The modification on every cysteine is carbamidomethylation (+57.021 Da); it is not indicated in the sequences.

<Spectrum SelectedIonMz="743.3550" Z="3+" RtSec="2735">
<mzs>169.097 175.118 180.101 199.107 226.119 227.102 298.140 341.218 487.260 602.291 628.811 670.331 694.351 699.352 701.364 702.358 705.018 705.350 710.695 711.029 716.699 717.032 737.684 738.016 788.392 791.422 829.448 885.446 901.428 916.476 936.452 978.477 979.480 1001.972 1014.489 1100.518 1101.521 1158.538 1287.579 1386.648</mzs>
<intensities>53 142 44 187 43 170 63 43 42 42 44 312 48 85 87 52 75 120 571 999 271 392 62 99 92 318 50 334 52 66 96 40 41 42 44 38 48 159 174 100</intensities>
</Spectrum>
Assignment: LQAMREEQNRT(ph)PLMFQR (0.90)
Share of listed intensity explained: 48%; Bond coverage: 4 of 16; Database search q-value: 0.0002; Precursor neutral mass: 2227.043 Da
Ions assigned: 175.118: y1, 628.811: b10++, 670.331: b11-H3PO4++, 701.364: y11-H3PO4++, 710.695: parent-H3PO4+++, 711.029: parent-H3PO4+++ isotope, 737.684: parent-NH3+++, 738.016: parent-NH3+++ isotope, 791.422: y6, 978.477: b16-H3PO4++, 1100.518: b9, 1101.521: b9 isotope

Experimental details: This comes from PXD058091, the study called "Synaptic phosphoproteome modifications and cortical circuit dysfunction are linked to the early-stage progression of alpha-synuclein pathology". Organism of origin: Mus musculus. Experimental condition: strain: C57; material: sensorimotor cortex homogenate; treatment: alpha-synuclein preformed fibrils; time: 3 months post-injection; extract: phosphopeptide enrichment (PolyMAC). The enzyme used for digestion was trypsin. MS/MS on Orbitrap Fusion Lumos, fragmentation by HCD.